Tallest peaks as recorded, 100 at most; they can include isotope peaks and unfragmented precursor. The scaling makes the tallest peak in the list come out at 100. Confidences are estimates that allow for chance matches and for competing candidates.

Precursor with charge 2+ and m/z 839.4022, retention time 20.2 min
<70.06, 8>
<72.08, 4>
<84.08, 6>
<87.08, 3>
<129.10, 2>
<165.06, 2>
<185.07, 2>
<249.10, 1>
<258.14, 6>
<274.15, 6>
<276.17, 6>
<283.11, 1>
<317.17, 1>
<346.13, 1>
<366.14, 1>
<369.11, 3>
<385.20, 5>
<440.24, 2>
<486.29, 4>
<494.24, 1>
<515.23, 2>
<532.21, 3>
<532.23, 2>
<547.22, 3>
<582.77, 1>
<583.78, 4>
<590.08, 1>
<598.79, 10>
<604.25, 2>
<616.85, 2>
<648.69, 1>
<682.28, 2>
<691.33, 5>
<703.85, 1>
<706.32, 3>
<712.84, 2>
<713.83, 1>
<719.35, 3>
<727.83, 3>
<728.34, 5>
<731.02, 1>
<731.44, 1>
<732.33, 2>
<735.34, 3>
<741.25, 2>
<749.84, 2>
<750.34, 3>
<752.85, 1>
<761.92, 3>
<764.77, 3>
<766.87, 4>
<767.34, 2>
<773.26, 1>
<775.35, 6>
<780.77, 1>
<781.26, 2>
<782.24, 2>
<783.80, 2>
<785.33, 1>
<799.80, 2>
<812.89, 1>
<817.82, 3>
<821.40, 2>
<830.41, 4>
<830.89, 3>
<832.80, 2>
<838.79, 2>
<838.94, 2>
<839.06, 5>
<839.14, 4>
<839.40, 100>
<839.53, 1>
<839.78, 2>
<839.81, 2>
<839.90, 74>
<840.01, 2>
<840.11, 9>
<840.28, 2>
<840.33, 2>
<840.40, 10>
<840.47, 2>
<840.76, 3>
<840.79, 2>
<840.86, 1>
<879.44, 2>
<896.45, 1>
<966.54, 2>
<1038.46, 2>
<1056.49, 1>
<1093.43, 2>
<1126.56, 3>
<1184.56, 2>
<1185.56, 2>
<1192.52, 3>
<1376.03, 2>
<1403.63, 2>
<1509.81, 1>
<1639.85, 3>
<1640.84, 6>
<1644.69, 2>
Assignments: no ion series assigned
Best match: not identified
Precursor neutral mass: 1676.790 Da

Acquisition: Cleavage enzyme: trypsin. Peptides were fragmented with CID.